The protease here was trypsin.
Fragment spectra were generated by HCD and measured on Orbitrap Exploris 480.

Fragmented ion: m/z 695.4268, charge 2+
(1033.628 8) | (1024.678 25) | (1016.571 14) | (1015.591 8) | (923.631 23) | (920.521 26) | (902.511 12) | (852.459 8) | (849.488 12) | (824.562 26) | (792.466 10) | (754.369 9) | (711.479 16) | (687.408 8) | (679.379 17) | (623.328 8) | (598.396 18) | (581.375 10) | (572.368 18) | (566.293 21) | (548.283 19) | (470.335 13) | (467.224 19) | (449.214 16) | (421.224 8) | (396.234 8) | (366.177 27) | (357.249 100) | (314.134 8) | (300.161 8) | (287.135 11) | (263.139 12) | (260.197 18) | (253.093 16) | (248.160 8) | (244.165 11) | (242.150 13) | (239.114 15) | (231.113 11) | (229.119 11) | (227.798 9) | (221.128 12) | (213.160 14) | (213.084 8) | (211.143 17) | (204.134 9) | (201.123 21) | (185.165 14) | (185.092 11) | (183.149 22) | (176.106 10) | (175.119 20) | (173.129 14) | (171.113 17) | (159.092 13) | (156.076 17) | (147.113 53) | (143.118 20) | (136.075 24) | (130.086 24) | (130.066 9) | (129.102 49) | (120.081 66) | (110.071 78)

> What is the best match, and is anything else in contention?
IDHTVLLGALPLK (very strong, 99%)

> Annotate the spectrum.
immonium H = 110.071 | y1-18 = 129.102 | y1-17 = 130.086 | internal-LG-28 = 143.118 | y1 = 147.113 | internal-LG = 171.113 | internal-LP-28 = 183.149 | internal-VL-28 = 185.165 | a2 = 201.123 | internal-LP = 211.143 | internal-VL = 213.160 | b2 = 229.119 | internal-HT = 239.114 | internal-LGA = 242.150 | internal-DH = 253.093 | y2 = 260.197 | y3 = 357.249 | b3 = 366.177 | b4-18 = 449.214 | b4 = 467.224 | y4 = 470.335 | b5-18 = 548.283 | b5 = 566.293 | y11-18^2 = 572.368 | y11^2 = 581.375 | y6 = 598.396 | b6 = 679.379 | y7 = 711.479 | b7 = 792.466 | y8 = 824.562 | b8 = 849.488 | b9-18 = 902.511 | b9 = 920.521 | y9 = 923.631 | b10-18 = 1015.591 | y10 = 1024.678